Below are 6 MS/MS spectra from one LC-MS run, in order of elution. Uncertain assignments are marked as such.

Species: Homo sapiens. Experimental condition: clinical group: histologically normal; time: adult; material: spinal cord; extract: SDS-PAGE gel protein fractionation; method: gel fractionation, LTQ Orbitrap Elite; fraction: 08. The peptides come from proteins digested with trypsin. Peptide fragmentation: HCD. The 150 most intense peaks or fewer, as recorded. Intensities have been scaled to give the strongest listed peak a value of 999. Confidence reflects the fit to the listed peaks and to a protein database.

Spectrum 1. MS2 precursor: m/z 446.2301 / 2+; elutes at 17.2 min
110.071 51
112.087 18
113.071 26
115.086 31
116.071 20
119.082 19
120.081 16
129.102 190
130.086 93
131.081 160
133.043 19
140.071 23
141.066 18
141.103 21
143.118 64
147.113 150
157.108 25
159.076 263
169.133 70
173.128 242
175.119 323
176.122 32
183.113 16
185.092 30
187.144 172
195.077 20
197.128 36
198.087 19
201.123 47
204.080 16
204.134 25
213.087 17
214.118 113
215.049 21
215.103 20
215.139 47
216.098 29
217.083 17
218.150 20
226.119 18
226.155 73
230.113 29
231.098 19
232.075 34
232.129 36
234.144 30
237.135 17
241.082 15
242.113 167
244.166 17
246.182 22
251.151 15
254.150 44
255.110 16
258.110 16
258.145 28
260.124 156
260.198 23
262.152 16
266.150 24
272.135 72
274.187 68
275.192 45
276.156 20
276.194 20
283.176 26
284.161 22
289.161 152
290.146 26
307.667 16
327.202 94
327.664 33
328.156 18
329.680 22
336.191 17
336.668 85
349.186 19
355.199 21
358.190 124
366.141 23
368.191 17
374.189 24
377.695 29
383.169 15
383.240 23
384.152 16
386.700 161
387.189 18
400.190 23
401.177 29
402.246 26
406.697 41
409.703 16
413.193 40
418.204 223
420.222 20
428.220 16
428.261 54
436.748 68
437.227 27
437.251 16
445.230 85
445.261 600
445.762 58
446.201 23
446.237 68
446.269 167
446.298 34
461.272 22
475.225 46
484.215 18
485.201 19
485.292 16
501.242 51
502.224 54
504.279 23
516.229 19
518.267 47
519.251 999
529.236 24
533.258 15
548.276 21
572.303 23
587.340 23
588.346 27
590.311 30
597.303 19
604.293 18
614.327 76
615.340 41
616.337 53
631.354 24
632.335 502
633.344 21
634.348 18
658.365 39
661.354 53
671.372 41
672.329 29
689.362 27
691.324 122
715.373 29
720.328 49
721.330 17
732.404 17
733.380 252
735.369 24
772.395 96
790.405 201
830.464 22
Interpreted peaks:
175.119  y(1)
289.161  y(2)
418.204  y(3)
519.251  y(4)
632.335  y(5)
733.380  y(6)
790.405  y(7)
159.076  b(2)
260.124  b(3)
157.108  y(1)-H2O
272.135  y(2)-NH3
401.177  y(3)-NH3
501.242  y(4)-H2O
502.224  y(4)-NH3
614.327  y(5)-H2O
307.667  y(5)-H2O²⁺
715.373  y(6)-H2O
358.190  y(6)-H2O²⁺
772.395  y(7)-H2O
386.700  y(7)-H2O²⁺
387.189  y(7)-NH3²⁺
141.066  b(2)-H2O
242.113  b(3)-H2O
355.199  b(4)-H2O
131.081  a(2)
232.129  a(3)
437.227  p-H2O²⁺
187.144  TL-CO internal
197.128  TL-H2O internal
213.087  TQ(deam)-H2O internal
215.139  TL internal
231.098  TQ(deam) internal
445.230  TLTQ(deam) internal
112.087  R-NH3 immonium
176.122  y(1) M+1
633.344  y(5) M+1
Ranking:
#1 TGTLTQ(deam)NR 80%
#2 TGTLTQN(deam)R 15%
Localization is not certain.

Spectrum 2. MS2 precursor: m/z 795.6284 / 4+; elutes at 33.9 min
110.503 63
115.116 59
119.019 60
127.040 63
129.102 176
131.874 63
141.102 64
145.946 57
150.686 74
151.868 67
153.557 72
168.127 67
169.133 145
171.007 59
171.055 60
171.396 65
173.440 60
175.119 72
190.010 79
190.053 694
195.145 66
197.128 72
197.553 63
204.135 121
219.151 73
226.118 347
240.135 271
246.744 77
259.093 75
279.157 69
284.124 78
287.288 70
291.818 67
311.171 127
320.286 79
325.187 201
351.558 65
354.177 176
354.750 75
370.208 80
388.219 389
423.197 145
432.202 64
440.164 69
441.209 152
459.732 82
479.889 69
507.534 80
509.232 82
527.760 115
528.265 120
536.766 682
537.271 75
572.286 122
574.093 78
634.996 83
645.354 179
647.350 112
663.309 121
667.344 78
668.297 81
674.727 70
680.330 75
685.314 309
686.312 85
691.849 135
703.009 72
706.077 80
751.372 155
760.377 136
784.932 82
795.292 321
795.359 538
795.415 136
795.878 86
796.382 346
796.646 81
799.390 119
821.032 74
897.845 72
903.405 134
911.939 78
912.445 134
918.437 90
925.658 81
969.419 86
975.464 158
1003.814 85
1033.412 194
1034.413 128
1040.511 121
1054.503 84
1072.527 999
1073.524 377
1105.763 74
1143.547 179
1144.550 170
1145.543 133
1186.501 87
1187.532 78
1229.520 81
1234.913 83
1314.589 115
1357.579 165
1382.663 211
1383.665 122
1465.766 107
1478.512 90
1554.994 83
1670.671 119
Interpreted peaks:
204.135  y(2)
388.219  y(4)
645.354  y(6)
760.377  y(7)
918.437  y(9)
459.732  y(9)²⁺
975.464  y(10)
1072.527  y(11)
536.766  y(11)²⁺
1143.547  y(12)
572.286  y(12)²⁺
1382.663  y(15)
691.849  y(15)²⁺
799.390  y(17)²⁺
911.939  y(19)²⁺
1054.503  b(20)²⁺
129.102  y(1)-H2O
370.208  y(4)-H2O
527.760  y(11)-H2O²⁺
226.118  APG internal
240.135  PAA internal
311.171  PAAA internal
325.187  PVQ internal
354.177  QPQ internal
441.209  PQQS internal
528.265  y(11)-H2O²⁺ M+1
537.271  y(11)²⁺ M+1
912.445  y(19)²⁺ M+1
1073.524  y(11) M+1
1144.550  y(12) M+1
1145.543  y(12) M+2
1383.665  y(15) M+1
Ranking:
#1 (carb)-M(ox)EEGGRDKAPVQPQQSPAAAPGGTDEKPSGK 90%
Backbone bonds with an ion: 11 of 30
Residues whose order the peaks leave open: M1-Q12, P13-Q14, Q15-S16, P17-A19, G23-T24, E26-K27, P28-S29, G30-K31

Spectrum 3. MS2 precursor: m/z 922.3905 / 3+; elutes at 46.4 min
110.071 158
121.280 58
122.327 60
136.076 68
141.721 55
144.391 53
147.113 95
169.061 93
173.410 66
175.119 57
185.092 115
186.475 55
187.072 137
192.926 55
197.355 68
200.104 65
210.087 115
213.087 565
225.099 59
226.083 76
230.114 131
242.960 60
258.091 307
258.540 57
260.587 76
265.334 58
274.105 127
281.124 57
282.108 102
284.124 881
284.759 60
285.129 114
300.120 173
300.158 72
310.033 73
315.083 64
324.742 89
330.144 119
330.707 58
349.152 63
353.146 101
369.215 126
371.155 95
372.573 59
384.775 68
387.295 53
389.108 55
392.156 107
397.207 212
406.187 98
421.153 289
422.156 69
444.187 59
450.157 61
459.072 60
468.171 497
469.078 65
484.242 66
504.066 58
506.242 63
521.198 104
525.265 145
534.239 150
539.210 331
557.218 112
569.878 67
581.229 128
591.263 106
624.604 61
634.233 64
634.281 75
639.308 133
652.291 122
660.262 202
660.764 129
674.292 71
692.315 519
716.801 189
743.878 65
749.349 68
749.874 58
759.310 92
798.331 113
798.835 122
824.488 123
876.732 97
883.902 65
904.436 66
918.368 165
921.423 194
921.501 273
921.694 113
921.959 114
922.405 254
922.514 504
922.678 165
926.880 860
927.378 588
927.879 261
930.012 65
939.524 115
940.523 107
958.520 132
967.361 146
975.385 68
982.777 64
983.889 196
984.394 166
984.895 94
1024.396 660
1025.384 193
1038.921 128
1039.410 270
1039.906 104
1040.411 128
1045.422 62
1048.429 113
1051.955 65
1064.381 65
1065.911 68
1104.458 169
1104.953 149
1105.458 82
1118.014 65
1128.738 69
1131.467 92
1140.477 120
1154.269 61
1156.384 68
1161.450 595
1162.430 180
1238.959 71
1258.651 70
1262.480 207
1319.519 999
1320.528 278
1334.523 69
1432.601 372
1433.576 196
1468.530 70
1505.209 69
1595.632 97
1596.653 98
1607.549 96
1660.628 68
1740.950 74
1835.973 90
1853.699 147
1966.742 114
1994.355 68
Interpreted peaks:
175.119  y(1)
406.187  y(3)
591.263  y(5)
692.315  y(6)
967.361  y(8)
1024.396  y(9)
1161.450  y(10)
581.229  y(10)²⁺
1262.480  y(11)
1319.519  y(12)
660.262  y(12)²⁺
1432.601  y(13)
716.801  y(13)²⁺
798.331  y(14)²⁺
926.880  y(16)²⁺
983.889  y(17)²⁺
1104.458  y(19)²⁺
187.072  b(2)
274.105  b(3)
371.155  b(4)
557.218  b(6)
674.292  y(6)-H2O
918.368  y(16)-NH3²⁺
975.385  y(17)-NH3²⁺
1038.921  y(18)-H2O²⁺
1039.410  y(18)-NH3²⁺
1131.467  y(20)-NH3²⁺
169.061  b(2)-H2O
353.146  b(4)-H2O
468.171  b(5)-H2O
539.210  b(6)-H2O
652.291  b(7)-H2O
185.092  SP internal
213.087  PD internal
258.091  PC(cam) internal
282.108  SPD-H2O internal
284.124  PDA internal
300.120  SPD internal
397.207  PDAL internal
421.153  PC(cam)Y internal
525.265  PDALQ internal
534.239  PC(cam)YI internal
639.308  PDALQN internal
110.071  H immonium
136.076  Y immonium
285.129  PDA internal M+1
422.156  PC(cam)Y internal M+1
660.764  y(12)²⁺ M+1
798.835  y(14)²⁺ M+1
927.378  y(16)²⁺ M+1
927.879  y(16)²⁺ M+2
984.394  y(17)²⁺ M+1
984.895  y(17)²⁺ M+2
1039.906  y(18)-NH3²⁺ M+1
1040.411  y(18)-NH3²⁺ M+2
1104.953  y(19)²⁺ M+1
1105.458  y(19)²⁺ M+2
1320.528  y(12) M+1
Ranking:
#1 EGSPDALQNPC(cam)YIGTHGC(cam)DTNAAC(cam)R as its M+1 isotope 90%
Backbone bonds with an ion: 17 of 24
Residues whose order the peaks leave open: E1-G2, D5-A6, L7-Q8, P10-C11, C18-D19, N21-A22, A23-C24

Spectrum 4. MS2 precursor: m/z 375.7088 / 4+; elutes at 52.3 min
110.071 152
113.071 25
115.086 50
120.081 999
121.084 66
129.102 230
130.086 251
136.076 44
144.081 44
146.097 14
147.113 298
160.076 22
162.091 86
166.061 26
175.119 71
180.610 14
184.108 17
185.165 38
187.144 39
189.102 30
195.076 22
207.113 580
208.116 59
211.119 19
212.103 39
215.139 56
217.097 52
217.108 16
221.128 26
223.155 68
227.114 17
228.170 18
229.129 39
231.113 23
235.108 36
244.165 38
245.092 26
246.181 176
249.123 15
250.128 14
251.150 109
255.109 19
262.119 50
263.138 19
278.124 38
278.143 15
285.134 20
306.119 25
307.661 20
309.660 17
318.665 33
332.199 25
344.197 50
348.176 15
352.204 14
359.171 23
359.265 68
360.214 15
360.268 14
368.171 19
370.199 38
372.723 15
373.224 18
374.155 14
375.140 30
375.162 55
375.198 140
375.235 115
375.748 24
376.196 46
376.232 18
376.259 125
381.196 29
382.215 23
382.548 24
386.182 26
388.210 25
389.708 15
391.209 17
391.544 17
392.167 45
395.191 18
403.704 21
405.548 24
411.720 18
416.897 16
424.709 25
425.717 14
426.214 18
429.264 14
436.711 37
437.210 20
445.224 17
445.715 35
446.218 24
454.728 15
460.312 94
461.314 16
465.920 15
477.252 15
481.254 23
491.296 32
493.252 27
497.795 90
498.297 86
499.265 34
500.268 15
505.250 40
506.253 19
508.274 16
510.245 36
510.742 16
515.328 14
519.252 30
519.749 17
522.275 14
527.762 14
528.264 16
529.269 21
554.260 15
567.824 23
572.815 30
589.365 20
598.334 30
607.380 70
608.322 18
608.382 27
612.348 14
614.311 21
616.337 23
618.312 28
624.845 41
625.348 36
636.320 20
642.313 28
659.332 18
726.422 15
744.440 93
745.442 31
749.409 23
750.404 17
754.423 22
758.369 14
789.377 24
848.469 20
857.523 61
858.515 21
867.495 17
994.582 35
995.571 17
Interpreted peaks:
147.113  y(1)
246.181  y(2)
359.265  y(3)
460.312  y(4)
607.380  y(5)
744.440  y(6)
372.723  y(6)²⁺
857.523  y(7)
429.264  y(7)²⁺
994.582  y(8)
497.795  y(8)²⁺
332.199  y(8)³⁺
235.108  b(2)
129.102  y(1)-H2O
130.086  y(1)-NH3
228.170  y(2)-H2O
589.365  y(5)-H2O
726.422  y(6)-H2O
624.845  y(10)-NH3²⁺
217.097  b(2)-H2O
207.113  a(2)
750.404  p²⁺
187.144  TL-CO internal
215.139  TL internal
221.128  FT-CO internal
223.155  HL-CO internal
231.113  FT-H2O internal
249.123  FT internal
251.150  HL internal
285.134  HF internal
368.171  HFT-H2O internal
386.182  HFT internal
388.210  HLH internal
499.265  LHFT internal
522.275  N(deam)RHL internal
110.071  H immonium
120.081  F immonium
121.084  F immonium M+1
208.116  a(2) M+1
360.268  y(3) M+1
461.314  y(4) M+1
498.297  y(8)²⁺ M+1
500.268  LHFT internal M+1
608.382  y(5) M+1
625.348  y(10)-NH3²⁺ M+1
745.442  y(6) M+1
Ranking:
#1 SFN(deam)RHLHFTLVK 95%
Backbone bonds with an ion: 9 of 11
Residues whose order the peaks leave open: S1-F2, N3-R4

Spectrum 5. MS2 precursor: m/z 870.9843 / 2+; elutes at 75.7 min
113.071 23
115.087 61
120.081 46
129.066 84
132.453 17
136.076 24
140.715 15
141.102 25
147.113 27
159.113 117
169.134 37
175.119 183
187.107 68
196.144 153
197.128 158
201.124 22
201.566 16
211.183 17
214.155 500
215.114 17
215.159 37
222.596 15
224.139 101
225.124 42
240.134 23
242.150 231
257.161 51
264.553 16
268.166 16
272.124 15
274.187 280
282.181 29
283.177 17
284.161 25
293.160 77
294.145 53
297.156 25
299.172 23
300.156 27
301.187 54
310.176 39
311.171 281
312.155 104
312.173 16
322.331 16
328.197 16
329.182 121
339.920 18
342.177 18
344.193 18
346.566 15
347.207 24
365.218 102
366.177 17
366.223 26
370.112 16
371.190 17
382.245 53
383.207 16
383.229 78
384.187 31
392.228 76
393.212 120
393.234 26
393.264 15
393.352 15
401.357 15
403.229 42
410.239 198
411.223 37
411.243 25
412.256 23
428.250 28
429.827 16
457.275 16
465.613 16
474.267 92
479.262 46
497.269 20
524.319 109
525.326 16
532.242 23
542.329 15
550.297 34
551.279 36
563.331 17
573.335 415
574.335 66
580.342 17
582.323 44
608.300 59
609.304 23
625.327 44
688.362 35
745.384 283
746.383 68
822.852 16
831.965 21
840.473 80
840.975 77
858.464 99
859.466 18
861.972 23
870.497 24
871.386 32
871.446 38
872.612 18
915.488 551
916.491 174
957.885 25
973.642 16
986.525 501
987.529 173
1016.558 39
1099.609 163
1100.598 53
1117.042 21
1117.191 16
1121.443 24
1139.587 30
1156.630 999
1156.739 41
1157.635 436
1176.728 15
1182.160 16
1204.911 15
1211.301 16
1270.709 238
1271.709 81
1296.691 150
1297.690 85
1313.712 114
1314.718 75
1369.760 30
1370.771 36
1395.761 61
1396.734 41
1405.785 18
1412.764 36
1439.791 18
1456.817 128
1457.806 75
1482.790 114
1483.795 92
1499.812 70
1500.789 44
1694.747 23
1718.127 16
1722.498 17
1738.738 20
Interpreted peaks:
175.119  y(1)
274.187  y(2)
403.229  y(3)
474.267  y(4)
573.335  y(5)
688.362  y(6)
745.384  y(7)
858.464  y(8)
915.488  y(9)
986.525  y(10)
1099.609  y(11)
1156.630  y(12)
1313.712  y(13)
1499.812  y(15)
242.150  b(2)
329.182  b(3)
428.250  b(4)
257.161  y(2)-NH3
1296.691  y(13)-NH3
1395.761  y(14)-NH3
1482.790  y(15)-NH3
224.139  b(2)-H2O
225.124  b(2)-NH3
311.171  b(3)-H2O
312.155  b(3)-NH3
410.239  b(4)-H2O
411.223  b(4)-NH3
625.327  b(6)-NH3
214.155  a(2)
301.187  a(3)
861.972  p-H2O²⁺
129.066  AG internal
159.113  SV-CO internal
187.107  SV internal
201.124  IS internal
215.114  R(cit)G internal
272.124  GDV internal
299.172  GLAG internal
300.156  VAE internal
328.197  R(cit)GL internal
344.193  SVR(cit) internal
457.275  ISVR(cit) internal
215.159  a(2) M+1
312.173  b(3)-H2O M+1
411.243  b(4)-H2O M+1
574.335  y(5) M+1
746.383  y(7) M+1
859.466  y(8) M+1
916.491  y(9) M+1
987.529  y(10) M+1
1157.635  y(12) M+1
1297.690  y(13)-NH3 M+1
1314.718  y(13) M+1
1483.795  y(15)-NH3 M+1
Ranking:
#1 QISVR(cit)GLAGLGDVAEVR 99%
Backbone bonds with an ion: 15 of 16
Residues whose order the peaks leave open: Q1-I2

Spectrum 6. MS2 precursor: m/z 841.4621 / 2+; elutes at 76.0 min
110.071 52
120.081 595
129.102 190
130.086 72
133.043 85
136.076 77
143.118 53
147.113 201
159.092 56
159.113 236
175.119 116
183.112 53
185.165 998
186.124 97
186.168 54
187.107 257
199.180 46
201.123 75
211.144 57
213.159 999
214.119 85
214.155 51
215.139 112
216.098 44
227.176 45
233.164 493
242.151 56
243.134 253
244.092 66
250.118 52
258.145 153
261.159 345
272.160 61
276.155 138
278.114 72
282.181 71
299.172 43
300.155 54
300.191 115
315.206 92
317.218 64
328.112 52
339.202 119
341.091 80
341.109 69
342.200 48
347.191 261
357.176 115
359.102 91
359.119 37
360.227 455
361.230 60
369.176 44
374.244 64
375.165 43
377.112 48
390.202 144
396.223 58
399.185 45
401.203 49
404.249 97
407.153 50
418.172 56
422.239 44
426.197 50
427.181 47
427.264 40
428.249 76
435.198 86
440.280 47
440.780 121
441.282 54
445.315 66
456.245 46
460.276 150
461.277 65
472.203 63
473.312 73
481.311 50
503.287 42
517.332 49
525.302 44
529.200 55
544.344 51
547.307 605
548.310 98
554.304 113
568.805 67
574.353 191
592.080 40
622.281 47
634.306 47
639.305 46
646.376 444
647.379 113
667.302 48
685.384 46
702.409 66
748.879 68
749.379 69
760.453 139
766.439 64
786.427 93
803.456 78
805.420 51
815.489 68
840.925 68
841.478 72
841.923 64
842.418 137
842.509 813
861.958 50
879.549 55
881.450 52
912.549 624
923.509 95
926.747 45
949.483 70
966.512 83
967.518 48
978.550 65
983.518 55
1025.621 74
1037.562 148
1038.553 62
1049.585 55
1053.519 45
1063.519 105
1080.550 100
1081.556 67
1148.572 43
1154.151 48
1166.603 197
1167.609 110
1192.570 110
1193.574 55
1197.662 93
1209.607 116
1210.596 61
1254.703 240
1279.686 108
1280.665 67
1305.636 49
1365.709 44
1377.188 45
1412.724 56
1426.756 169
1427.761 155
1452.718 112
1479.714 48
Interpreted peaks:
147.113  y(1)
276.155  y(2)
347.191  y(3)
460.276  y(4)
547.307  y(5)
646.376  y(6)
803.456  y(7)
1209.607  y(10)
213.159  b(2)
360.227  b(3)
473.312  b(4)
129.102  y(1)-H2O
130.086  y(1)-NH3
258.145  y(2)-H2O
786.427  y(7)-NH3
185.165  a(2)
445.315  a(4)
159.113  VS-CO internal
183.112  SL-H2O internal
187.107  VS internal
201.123  SL internal
215.139  LE-CO internal
216.098  EN-CO internal
233.164  IF-CO internal
243.134  LE internal
244.092  EN internal
250.118  NY-CO internal
261.159  IF internal
272.160  SLA internal
278.114  NY internal
282.181  VSL-H2O internal
300.191  VSL internal
357.176  LEN internal
374.244  IFL internal
390.202  FLE internal
401.203  SLAE internal
407.153  ENY internal
435.198  NYR(cit) internal
503.287  IFLE internal
120.081  F immonium
136.076  Y immonium
186.168  a(2) M+1
361.230  b(3) M+1
461.277  y(4) M+1
548.310  y(5) M+1
647.379  y(6) M+1
Ranking:
#1 VIFLENYR(cit)VSLAEK 99%
Backbone bonds with an ion: 10 of 13
Residues whose order the peaks leave open: V1-I2, E5-Y7